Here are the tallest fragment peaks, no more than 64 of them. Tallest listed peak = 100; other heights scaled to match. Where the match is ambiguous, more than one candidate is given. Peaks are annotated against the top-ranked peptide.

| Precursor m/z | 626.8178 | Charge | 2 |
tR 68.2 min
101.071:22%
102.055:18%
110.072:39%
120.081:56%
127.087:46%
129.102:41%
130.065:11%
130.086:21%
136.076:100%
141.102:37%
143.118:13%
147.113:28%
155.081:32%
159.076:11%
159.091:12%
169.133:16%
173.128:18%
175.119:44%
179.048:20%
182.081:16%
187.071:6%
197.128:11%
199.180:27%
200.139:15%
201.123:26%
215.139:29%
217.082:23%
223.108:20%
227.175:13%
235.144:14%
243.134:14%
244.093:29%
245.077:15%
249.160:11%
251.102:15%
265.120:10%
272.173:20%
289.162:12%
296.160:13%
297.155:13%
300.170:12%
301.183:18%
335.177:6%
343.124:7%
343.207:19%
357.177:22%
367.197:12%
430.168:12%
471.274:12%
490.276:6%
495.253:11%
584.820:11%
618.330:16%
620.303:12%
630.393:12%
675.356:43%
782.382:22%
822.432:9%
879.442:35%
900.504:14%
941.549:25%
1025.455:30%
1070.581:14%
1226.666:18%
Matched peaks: y(1) +K = 147.11, y(5) = 620.30, y(6)++ +I = 367.20, b(2) +LE = 243.13, b(3) +N = 357.18, y(1)-H2O = 129.10, y(1)-NH3 = 130.09, y(7)-NH3 = 879.44, a(2) = 215.14, immonium E = 102.06, immonium Y = 136.08
Candidates, best first:
- LENYIVENMK | 99%
Calculated mass: 1251.6169 Da | Share of listed intensity explained: 25% | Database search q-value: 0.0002 | Source protein: Angiopoietin-1 (ANGPT1, Q15389) | Protein's organism: Homo sapiens | Stretches of unproven order: L1-E2, V6-M9

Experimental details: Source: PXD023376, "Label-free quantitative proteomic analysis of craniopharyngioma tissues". Species: Homo sapiens. Conditions of this sample: material: tumor tissue; clinical group: adamantinomatous craniopharyngioma. Peptides were produced with trypsin as the protease. The peptide ions were fragmented by HCD; the mass spectrometer was Q Exactive Plus.